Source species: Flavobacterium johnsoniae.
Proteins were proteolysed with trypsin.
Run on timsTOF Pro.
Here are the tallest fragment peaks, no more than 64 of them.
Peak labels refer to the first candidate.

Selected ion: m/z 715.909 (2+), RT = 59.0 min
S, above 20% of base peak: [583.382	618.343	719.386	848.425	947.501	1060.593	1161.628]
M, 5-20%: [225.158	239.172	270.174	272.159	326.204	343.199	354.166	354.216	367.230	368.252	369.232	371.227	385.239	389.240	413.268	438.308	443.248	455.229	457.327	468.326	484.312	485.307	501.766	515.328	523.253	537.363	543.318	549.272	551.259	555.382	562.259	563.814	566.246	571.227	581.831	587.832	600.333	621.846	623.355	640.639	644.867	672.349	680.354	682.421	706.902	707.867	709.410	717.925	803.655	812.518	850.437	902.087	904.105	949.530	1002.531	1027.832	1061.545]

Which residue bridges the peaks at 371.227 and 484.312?
For a gap of 113.085, the match is leucine or isoleucine (L/I), with residue mass 113.084.

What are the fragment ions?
{"y3 +ELK": 389.240, "y5 +TQ": 618.343, "y6 +T": 719.386, "y7 +E": 848.425, "y8 +V": 947.501, "y9 +L": 1060.593, "y10 +T": 1161.628, "b4": 371.227, "b5 +L": 484.312, "b6 +V": 583.382, "y5-H2O": 600.333, "y11-H2O 2+": 621.846, "a6": 555.382, "p-H2O 2+": 706.902, "AVT internal": 272.159, "TLVE internal": 443.248}

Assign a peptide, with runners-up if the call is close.
VAVTLVETTQELK 0.99

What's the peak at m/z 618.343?
Assignment for m/z 618.343: y5, i.e. the last 5 residues (TQELK), charge 1+.

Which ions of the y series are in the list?
y3, y5, y6, y7, y8, y9 and y10.

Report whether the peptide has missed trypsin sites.
Zero.